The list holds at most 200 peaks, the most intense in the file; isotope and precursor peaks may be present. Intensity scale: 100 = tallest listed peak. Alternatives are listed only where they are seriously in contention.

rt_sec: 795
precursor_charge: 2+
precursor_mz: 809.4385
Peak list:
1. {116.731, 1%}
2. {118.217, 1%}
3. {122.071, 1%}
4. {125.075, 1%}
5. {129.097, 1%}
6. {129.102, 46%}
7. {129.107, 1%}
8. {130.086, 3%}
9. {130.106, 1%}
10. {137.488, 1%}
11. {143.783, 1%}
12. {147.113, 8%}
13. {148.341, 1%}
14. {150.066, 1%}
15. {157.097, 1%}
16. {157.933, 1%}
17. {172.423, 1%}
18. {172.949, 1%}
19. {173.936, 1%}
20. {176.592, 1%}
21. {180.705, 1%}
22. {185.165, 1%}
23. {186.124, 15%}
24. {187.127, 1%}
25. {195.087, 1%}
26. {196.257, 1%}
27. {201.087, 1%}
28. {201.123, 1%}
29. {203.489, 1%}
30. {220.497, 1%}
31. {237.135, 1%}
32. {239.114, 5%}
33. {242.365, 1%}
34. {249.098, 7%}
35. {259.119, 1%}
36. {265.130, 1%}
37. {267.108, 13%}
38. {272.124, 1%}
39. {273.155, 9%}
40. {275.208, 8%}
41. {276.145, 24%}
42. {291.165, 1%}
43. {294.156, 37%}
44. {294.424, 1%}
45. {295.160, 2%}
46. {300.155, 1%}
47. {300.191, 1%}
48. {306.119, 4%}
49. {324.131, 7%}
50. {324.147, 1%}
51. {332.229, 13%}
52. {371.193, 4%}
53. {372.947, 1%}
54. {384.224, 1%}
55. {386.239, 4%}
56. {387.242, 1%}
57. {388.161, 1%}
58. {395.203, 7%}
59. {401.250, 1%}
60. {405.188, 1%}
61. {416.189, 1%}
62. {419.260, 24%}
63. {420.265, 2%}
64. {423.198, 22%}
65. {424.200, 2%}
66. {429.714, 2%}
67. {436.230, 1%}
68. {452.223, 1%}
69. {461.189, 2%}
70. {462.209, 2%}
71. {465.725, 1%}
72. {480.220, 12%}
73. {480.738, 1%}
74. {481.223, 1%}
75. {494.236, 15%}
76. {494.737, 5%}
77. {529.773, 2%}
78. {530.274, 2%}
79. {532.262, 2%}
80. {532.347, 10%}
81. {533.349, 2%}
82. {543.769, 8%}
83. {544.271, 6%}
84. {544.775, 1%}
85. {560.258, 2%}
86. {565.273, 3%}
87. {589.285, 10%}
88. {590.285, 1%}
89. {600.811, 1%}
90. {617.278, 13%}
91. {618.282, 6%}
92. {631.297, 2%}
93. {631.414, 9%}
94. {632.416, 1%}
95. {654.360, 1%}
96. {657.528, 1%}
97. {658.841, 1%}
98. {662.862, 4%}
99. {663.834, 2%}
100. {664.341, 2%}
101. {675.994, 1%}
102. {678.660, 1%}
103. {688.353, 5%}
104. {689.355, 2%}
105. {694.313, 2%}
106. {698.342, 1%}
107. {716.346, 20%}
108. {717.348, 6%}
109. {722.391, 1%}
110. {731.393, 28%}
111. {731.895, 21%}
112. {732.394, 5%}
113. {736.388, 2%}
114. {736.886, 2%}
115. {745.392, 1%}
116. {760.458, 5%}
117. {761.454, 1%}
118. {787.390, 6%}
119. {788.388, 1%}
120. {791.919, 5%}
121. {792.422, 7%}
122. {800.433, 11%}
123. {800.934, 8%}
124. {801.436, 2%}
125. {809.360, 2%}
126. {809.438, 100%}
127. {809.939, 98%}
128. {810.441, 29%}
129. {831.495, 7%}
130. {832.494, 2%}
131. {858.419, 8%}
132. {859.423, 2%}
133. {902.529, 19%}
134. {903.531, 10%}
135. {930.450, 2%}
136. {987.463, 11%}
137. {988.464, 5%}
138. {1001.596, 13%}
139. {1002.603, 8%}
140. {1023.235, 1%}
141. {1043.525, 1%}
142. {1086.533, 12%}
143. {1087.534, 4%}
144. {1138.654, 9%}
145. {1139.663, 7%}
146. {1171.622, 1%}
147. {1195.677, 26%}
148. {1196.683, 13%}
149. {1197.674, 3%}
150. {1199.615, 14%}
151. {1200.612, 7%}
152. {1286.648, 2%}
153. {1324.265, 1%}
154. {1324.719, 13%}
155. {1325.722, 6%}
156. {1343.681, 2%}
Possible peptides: {"GVHEGHVAAEVISGKK": "99%"}
Mods: none; Calculated monoisotopic mass: 1616.8635 Da; Error: -0.6 ppm; Backbone bonds with an ion: 14 of 15; Precursor neutral mass: 1616.862 Da; Stretches of unproven order: G1-V2
Fragment ions: 129.102 = a(2)+ | 130.086 = y(1)-NH3+ | 130.106 = a(2)+ M+1 | 147.113 = y(1)+ | 157.097 = b(2)+ | 186.124 = int GK | 187.127 = int GK M+1 | 195.087 = int GH | 201.087 = int AE | 201.123 = int IS | 237.135 = int VH | 239.114 = int HE-CO | 249.098 = int HE-H2O | 267.108 = int HE | 272.124 = int AAE | 273.155 = int SGK | 275.208 = y(2)+ | 276.145 = b(3)-H2O+ | 294.156 = b(3)+ | 295.160 = b(3)+ M+1 | 300.155 = int AEV | 300.191 = int VIS | 306.119 = int HEG-H2O | 324.131 = int HEG | 332.229 = y(3)+ | 371.193 = int VAAE | 386.239 = int ISGK | 387.242 = int ISGK M+1 | 395.203 = a(4)+ | 401.250 = y(4)-H2O+ | 405.188 = b(4)-H2O+ | 419.260 = y(4)+ | 420.265 = y(4)+ M+1 | 423.198 = b(4)+ | 424.200 = b(4)+ M+1 | 429.714 = b(9)++ | 452.223 = a(5)+ | 461.189 = int HEGH | 462.209 = b(5)-H2O+ | 480.220 = b(5)+ | 481.223 = b(5)+ M+1 | 494.236 = b(10)++ | 494.737 = b(10)++ M+1 | 532.347 = y(5)+ | 533.349 = y(5)+ M+1 | 543.769 = b(11)++ | 544.271 = b(11)++ M+1 | 544.775 = b(11)++ M+2 | 589.285 = a(6)+ | 590.285 = a(6)+ M+1 | 617.278 = b(6)+ | 618.282 = b(6)+ M+1 | 631.414 = y(6)+ | 632.416 = y(6)+ M+1 | 662.862 = y(13)++ | 688.353 = a(7)+ | 689.355 = a(7)+ M+1 | 698.342 = b(7)-H2O+ | 716.346 = b(7)+ | 717.348 = b(7)+ M+1 | 722.391 = y(14)-H2O++ | 731.393 = y(14)++ | 731.895 = y(14)++ M+1 | 732.394 = y(14)++ M+2 | 736.388 = b(15)++ | 736.886 = b(15)++ M+1 | 760.458 = y(7)+ | 787.390 = b(8)+ | 788.388 = b(8)+ M+1 | 800.433 = precursor-H2O++ | 800.934 = precursor-H2O++ M+1 | 801.436 = precursor-H2O++ M+2 | 809.438 = precursor++ | 809.939 = precursor++ M+1 | 810.441 = precursor++ M+2 | 831.495 = y(8)+ | 832.494 = y(8)+ M+1 | 858.419 = b(9)+ | 859.423 = b(9)+ M+1 | 902.529 = y(9)+ | 903.531 = y(9)+ M+1 | 987.463 = b(10)+ | 988.464 = b(10)+ M+1 | 1001.596 = y(10)+ | 1002.603 = y(10)+ M+1 | 1086.533 = b(11)+ | 1087.534 = b(11)+ M+1 | 1138.654 = y(11)+ | 1139.663 = y(11)+ M+1 | 1171.622 = a(12)+ | 1195.677 = y(12)+ | 1196.683 = y(12)+ M+1 | 1199.615 = b(12)+ | 1200.612 = b(12)+ M+1 | 1286.648 = b(13)+ | 1324.719 = y(13)+ | 1325.722 = y(13)+ M+1

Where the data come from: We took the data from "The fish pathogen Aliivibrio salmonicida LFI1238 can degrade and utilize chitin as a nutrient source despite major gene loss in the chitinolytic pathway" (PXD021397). Species sampled: Aliivibrio salmonicida LFI1238. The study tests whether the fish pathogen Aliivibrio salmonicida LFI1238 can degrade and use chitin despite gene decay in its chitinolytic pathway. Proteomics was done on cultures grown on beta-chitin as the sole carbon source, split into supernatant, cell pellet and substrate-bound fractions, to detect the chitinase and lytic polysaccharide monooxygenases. Sample conditions: strain: LFI1238; medium: minimal medium with 1% beta-chitin as sole carbon source; time: mid-exponential phase. Proteins were proteolysed with trypsin. These are HCD spectra acquired on Q Exactive.